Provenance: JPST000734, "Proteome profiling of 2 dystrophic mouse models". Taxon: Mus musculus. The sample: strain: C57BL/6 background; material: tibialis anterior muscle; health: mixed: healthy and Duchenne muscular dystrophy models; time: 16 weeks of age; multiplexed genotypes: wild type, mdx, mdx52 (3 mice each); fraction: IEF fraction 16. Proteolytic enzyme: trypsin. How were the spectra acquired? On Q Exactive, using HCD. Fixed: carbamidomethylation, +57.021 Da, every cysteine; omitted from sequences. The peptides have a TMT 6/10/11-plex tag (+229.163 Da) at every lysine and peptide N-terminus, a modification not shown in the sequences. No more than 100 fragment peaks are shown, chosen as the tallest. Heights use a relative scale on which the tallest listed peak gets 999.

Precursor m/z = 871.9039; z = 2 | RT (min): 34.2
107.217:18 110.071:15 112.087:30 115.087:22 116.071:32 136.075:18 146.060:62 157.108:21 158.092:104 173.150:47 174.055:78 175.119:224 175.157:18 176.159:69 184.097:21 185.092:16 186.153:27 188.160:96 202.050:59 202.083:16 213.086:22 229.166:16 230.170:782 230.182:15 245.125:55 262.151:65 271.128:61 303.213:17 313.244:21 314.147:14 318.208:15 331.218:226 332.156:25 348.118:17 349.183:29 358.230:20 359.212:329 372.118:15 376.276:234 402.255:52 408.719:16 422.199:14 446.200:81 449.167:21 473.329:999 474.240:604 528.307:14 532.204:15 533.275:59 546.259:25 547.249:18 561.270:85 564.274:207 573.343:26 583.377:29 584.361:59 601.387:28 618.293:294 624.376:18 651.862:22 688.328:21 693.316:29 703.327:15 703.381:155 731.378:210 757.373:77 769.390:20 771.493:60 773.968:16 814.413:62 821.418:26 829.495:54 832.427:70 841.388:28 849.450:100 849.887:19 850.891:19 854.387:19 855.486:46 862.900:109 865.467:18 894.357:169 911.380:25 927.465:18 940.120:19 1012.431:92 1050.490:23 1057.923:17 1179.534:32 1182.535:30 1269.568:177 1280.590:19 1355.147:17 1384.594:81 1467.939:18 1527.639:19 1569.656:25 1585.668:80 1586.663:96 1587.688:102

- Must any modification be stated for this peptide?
  Yes, it bears dioxidation on W7.

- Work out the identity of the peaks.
  175.12 = y1 +R | 262.15 = y2 +S | 349.18 = y3 +S | 564.27 = y5 +TN | 693.32 = y6 +E | 911.38 = y7 +W(+31.99) | 1012.43 = y8 +T | 1182.54 = y10 +GI | 1269.57 = y11 +S | 1384.59 = y12 +D | 359.21 = b1 +E | 474.24 = b2 +D | 561.27 = b3 +S | 618.29 = b4 +G | 731.38 = b5 +I | 832.43 = b6 +T | 1050.49 = b7 +W(+31.99) | 1179.53 = b8 +E | 1280.59 = b9 +T | 157.11 = y1-H2O | 158.09 = y1-NH3 | 245.13 = y2-NH3 | 332.16 = y3-NH3 | 446.20 = y4-NH3 | 546.26 = y5-H2O | 547.25 = y5-NH3 | 894.36 = y7-NH3 | 814.41 = b6-H2O | 331.22 = a1 | 533.28 = a3 | 703.38 = a5 | 862.90 = prec-H2O²⁺ | 202.08 = internal NS | 348.12 = internal W(+31.99)E | 449.17 = internal TW(+31.99)E | 112.09 = Imm-R-NH3 | 230.17 = whole tag

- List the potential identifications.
  1) EDSGITW(+31.99)ETNSSR 0.90

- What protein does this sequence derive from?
  Cardiomyopathy-associated protein 5 (Cmya5, Q70KF4), residues 79 to 91.

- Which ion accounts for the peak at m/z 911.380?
  The ion y7 accounts for m/z 911.380: the last 7 residues (WETNSSR), charge 1+.

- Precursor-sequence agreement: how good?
  The error is -1.5 ppm, given a calculated m/z of 871.9052.